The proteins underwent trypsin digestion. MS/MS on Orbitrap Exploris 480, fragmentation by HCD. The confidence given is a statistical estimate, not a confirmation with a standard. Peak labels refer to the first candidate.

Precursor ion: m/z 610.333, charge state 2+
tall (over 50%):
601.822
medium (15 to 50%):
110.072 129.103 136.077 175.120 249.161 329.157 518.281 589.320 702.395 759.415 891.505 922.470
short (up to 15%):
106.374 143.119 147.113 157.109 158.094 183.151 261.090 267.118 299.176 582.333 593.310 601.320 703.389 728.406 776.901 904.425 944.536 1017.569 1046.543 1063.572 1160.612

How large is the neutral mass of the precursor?
Taking the proton mass 1.00728 off the m/z and then multiplying by 2 gives 1218.651 Da.

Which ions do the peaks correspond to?
175.120 y1, 891.505 y8, 329.157 b3, 702.395 b6, 759.415 b7, 157.109 y1-H2O, 158.094 y1-NH3, 1046.543 y10-NH3, 601.320 precursor-H2O^2+, 601.822 precursor-NH3^2+

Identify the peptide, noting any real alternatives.
RGDFLLGQGTR (99%)

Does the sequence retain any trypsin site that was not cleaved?
1 missed: after R1.